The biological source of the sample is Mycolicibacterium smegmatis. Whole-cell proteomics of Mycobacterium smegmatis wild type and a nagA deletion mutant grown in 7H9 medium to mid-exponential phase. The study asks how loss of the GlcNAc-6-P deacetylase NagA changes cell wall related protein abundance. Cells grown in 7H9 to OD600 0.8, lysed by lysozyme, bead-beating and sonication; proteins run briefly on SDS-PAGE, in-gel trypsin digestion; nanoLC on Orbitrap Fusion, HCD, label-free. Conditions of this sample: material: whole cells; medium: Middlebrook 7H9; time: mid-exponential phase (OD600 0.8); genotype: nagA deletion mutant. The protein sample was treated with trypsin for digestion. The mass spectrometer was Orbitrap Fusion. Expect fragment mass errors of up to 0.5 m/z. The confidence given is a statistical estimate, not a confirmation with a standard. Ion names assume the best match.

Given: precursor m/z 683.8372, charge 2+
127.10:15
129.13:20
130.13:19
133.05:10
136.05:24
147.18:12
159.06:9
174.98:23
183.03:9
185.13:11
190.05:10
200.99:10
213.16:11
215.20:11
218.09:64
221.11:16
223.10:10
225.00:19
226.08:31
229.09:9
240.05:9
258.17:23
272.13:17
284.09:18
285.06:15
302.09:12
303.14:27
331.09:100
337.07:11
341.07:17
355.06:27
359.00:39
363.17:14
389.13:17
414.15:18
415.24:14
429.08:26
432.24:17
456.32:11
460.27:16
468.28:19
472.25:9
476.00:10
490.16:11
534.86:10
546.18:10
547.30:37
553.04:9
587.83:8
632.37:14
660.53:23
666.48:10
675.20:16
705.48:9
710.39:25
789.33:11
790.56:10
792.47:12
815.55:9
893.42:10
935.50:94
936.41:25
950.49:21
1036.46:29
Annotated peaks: 147.18 y_1 +K | 389.13 y_3 +LE | 460.27 y_4 +A | 547.30 y_5 +S | 710.39 y_6 +Y | 935.50 y_8 +PQ | 468.28 y_8²⁺ | 1036.46 y_9 +T | 218.09 b_2 +C[+57.0215]G | 331.09 b_3 +L | 432.24 b_4 +T | 129.13 y_1-H2O | 258.17 y_2-H2O | 414.15 b_4-H2O | 133.05 a_1 | 190.05 a_2 | 303.14 a_3 | 136.05 imm. Y | 936.41 y_8+i
Assignment: C[+57.0215]GLTPQYSALEK
Confidence in the match: high, 99%
Formula: C59H95N15O20S
Theoretical neutral mass: 1365.6599 Da
Precursor error: -0.0 ppm
Cleavages seen: 8 of 11
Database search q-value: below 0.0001
Protein's organism: Mycolicibacterium smegmatis
Residues whose order the peaks leave open: C1-G2, P5-Q6, L10-E11